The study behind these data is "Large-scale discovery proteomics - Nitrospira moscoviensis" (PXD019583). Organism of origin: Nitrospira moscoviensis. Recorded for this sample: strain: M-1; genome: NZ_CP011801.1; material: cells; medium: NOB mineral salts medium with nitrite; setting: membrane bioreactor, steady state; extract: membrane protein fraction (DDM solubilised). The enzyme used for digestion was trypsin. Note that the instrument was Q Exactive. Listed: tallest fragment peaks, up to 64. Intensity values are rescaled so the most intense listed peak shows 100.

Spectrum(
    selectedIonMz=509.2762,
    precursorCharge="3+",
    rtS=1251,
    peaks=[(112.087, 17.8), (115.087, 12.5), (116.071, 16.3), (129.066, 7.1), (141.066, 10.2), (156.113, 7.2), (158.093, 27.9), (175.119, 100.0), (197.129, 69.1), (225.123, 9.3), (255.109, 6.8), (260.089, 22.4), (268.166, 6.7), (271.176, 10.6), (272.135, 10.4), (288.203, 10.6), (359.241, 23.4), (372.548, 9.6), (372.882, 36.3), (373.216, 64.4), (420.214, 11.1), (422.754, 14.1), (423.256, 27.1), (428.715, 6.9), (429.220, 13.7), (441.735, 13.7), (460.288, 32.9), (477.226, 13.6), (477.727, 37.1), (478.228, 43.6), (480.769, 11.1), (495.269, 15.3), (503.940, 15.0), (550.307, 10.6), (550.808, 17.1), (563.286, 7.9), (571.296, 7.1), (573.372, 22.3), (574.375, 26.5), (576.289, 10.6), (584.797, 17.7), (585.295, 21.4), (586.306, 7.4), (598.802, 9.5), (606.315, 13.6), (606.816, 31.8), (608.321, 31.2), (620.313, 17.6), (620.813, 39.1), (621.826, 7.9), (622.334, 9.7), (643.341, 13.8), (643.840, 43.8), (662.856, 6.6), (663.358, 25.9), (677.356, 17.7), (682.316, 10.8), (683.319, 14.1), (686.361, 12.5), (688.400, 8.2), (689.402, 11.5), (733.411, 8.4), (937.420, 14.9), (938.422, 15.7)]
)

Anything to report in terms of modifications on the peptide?
Yes. Mods: cyclisation to pyroglutamate on the N-terminus.

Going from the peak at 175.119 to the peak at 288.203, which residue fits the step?
Gap of 113.084 observed, consistent with residue mass 113.084 for leucine or isoleucine (L/I).

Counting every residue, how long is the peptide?
The peptide has 13 residues.

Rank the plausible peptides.
[Gln->pyro-Glu]-QLADRDRDLTALR
Probability: 0.99
Runners-up: none

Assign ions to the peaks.
112.087 Imm-R-17
158.093 y1-17
175.119 y1
197.129 a2
225.123 b2
268.166 a3
271.176 y2-17
288.203 y2
359.241 y3
422.754 y7^2
460.288 y4
477.226 b8^2
573.372 y5
682.316 b6
688.400 y6

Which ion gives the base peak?
The m/z 175.119 peak is y1, meaning the last residue (R), charge 1+.

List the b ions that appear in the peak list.
b2, b6 and b8.

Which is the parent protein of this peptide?
Putative Outer membrane protein, OmpA/MotB family (NITMOv2_0198, A0A0K2G6R5), residues 88 to 100.

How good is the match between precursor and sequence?
Using the theoretical m/z of 509.2742, one obtains an error of +3.9 ppm.